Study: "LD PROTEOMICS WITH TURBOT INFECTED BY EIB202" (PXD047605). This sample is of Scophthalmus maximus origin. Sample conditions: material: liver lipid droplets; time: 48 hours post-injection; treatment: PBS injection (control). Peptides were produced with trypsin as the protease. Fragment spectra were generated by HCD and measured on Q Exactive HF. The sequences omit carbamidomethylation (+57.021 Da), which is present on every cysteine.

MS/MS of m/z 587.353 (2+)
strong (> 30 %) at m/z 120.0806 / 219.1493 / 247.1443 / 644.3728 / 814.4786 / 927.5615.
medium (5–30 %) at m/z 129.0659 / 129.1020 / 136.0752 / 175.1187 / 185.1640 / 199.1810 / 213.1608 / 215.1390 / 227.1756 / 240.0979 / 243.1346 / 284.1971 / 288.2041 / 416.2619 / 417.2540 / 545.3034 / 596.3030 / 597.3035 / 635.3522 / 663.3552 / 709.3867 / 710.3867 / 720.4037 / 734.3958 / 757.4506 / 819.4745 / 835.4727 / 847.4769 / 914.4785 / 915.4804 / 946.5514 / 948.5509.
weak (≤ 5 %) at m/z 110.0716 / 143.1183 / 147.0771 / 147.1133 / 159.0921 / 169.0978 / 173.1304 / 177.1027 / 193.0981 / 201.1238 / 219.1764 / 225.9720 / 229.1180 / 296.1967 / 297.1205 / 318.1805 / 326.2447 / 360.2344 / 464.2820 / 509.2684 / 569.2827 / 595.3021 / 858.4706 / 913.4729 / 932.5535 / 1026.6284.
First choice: FVLGLVEQLR
Reliability: 0.99
Close rivals: -
PTMs: none; Theoretical neutral mass: 1172.6917 Da; Neutral mass: 1172.691 Da; Order not shown by the fragments: none
Ion assignments: 120.08 imm(F) | 175.12 y1 | 185.16 internal-VL-CO | 201.12 internal-VE-CO | 213.16 internal-VL | 219.15 a2 | 229.12 internal-VE | 247.14 b2 | 284.20 internal-LGL | 288.20 y2 | 416.26 y3 | 417.25 b4 | 464.28 y8²⁺ | 545.30 y4 | 644.37 y5 | 757.45 y6 | 814.48 y7 | 927.56 y8 | 1026.63 y9